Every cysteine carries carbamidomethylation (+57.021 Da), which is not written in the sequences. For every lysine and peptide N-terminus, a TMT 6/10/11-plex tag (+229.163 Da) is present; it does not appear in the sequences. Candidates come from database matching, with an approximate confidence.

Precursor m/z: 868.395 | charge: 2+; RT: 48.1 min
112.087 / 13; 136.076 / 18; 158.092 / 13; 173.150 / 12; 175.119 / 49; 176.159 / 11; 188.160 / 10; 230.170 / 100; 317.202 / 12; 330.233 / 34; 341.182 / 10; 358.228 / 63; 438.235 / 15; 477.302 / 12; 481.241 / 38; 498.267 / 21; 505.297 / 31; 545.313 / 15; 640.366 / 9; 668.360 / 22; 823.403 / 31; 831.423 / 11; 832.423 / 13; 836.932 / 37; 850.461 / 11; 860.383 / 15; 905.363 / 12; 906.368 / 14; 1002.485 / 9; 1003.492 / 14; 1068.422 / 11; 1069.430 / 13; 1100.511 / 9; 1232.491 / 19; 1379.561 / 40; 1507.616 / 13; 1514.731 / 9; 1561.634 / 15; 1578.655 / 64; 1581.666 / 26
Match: QFYYGNCGGNGNR
Reliability: secure
Next best: -
Chemical formula: C71[13C]4H107N22[15N]O23S | Monoisotopic mass: 1734.7735 Da | Intensity explained: 47% | Bond coverage: 6 of 12 | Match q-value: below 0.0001 | From protein: Papilin (Ppn, Q868Z9)
Peak assignments:
175.119: y(1) +R
905.363: y(9)
1068.422: y(10) +Y
358.228: b(1) +Q
505.297: b(2) +F
668.360: b(3) +Y
831.423: b(4) +Y
1002.485: b(6) +GN
158.092: y(1)-NH3
330.233: a(1)
477.302: a(2)
640.366: a(3)
112.087: Imm-R-NH3
136.076: Imm-Y
230.170: intact tag
1069.430: y(10) iso1

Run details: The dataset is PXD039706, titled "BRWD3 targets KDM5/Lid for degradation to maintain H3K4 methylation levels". The sample is from Drosophila melanogaster. Sample conditions: material: embryos; time: 18-24 h after egg laying; extract: anti-HA immunoprecipitation; mixed conditions: BRWD3-HA IP and Oregon-R control IP, 3 replicates each. The digest was prepared with trypsin. Precursors were fragmented using HCD; instrument: Orbitrap Fusion.